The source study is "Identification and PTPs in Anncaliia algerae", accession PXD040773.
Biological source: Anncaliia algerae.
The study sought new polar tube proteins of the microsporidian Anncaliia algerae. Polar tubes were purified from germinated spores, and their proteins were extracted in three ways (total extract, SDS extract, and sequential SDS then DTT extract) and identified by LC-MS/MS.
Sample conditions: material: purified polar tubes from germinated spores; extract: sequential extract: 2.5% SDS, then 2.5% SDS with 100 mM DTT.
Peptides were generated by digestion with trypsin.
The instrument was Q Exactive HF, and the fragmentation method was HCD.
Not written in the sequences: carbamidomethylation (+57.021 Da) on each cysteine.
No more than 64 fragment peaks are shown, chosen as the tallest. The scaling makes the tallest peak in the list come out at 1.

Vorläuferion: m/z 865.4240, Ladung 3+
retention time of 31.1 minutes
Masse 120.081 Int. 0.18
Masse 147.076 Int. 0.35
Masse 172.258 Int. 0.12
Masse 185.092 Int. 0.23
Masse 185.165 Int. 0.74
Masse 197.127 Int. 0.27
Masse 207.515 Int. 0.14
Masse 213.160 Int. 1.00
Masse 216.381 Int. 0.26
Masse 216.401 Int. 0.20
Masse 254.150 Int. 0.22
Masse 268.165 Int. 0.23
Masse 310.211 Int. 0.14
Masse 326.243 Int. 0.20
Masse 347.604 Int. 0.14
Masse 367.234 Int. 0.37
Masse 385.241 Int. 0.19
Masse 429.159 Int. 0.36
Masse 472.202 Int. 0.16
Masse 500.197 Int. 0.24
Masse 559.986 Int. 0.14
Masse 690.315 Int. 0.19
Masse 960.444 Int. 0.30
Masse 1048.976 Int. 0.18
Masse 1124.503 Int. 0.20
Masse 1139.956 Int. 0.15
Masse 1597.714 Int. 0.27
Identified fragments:
y(5) 690.32
y(8) 960.44
y(18)++ 1048.98
b(2) 213.16
b(3) 326.24
y(2)-NH3++ 147.08
a(2) 185.17
internal-PS 185.09
internal-PSED 429.16
internal-PSEDA 500.20
Imm-F 120.08
Putative peptide: VIITAPSEDAPMFVYGVNHENYK
How sure: low
Observed mass: 2593.250 Da